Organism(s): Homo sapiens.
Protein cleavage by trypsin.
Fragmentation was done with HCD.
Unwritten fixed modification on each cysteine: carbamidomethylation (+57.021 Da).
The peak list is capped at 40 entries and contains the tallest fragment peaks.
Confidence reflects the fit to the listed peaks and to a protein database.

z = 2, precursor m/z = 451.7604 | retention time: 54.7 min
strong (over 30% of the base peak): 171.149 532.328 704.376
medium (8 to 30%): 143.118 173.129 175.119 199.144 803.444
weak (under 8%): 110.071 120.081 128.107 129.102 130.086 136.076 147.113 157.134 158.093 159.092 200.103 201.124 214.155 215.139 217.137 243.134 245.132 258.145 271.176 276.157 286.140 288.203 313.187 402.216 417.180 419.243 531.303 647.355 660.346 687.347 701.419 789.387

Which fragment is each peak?
175.119 [y1 +R]; 288.203 [y2 +L]; 419.243 [y3 +M]; 532.328 [y4 +L]; 647.355 [y5 +D]; 704.376 [y6 +G]; 803.444 [y7 +V]; 199.144 [b2 +VV]; 158.093 [y1-NH3]; 271.176 [y2-NH3]; 402.216 [y3-NH3]; 687.347 [y6-NH3]; 171.149 [a2]; 217.137 [int(LM-CO)]; 245.132 [int(LM)]; 286.140 [int(GDL)]; 417.180 [int(GDLM)]

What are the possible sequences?
VVGDLMLR, high

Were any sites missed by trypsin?
Missed cleavages: none.

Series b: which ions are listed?
b2.

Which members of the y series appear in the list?
y1, y2, y3, y4, y5, y6 and y7.